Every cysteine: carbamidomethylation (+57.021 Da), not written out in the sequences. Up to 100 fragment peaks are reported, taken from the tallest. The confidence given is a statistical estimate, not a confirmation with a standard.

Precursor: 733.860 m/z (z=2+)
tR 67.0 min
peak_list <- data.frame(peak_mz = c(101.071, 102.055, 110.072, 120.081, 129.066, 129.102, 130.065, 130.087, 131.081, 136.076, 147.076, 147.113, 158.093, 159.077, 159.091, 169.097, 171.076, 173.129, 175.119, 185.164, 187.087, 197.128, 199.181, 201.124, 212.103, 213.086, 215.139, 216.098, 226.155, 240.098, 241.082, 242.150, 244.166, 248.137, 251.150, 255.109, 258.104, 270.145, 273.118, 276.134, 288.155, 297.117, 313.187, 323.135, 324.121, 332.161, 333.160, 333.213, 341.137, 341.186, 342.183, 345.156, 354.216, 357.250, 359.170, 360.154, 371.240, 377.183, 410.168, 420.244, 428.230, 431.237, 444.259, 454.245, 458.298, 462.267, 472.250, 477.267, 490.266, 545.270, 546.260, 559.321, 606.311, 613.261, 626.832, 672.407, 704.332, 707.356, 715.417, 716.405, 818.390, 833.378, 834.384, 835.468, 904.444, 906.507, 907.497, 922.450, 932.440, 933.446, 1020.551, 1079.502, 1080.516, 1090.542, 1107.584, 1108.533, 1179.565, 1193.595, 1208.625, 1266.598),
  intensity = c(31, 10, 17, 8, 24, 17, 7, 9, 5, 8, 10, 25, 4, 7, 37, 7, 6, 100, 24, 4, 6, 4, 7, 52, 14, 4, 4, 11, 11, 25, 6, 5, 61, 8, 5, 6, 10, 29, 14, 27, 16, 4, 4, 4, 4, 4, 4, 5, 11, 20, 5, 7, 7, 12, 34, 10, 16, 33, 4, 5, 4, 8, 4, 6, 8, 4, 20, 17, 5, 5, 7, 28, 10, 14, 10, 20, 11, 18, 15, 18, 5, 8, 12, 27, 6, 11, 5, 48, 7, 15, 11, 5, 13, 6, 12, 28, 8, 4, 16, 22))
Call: SISAWSQTEGSSVK
How sure: secure, 99%
Modifications: none
Theoretical neutral mass: 1465.7049 Da
Backbone bonds with an ion: 10 of 13
Source protein: CUB_2 domain-containing protein (B0024.4, Q17420)
Location: 163-176
Organism: Caenorhabditis elegans
Explained peaks: 101.071 Q immonium | 102.055 E immonium | 129.102 y1-H2O | 130.087 y1-NH3 | 147.113 y1 | 159.091 W immonium | 173.129 a2 | 201.124 b2 | 270.145 b3-H2O | 288.155 b3 | 333.213 y3 | 341.186 b4-H2O | 345.156 internal-SAW | 420.244 y4 | 477.267 y5 | 545.270 b5 | 546.260 y10-NH3 2+ | 606.311 y6 | 707.356 y7 | 818.390 y8-NH3 | 904.444 y9-H2O | 922.450 y9 | 1108.533 y10 | 1179.565 y11 | 1266.598 y12

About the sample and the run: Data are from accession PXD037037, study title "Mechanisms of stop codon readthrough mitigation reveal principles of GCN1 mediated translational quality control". The study's record names Caenorhabditis elegans and Homo sapiens. Proteolysis: trypsin. Acquisition: HCD on Q Exactive HF.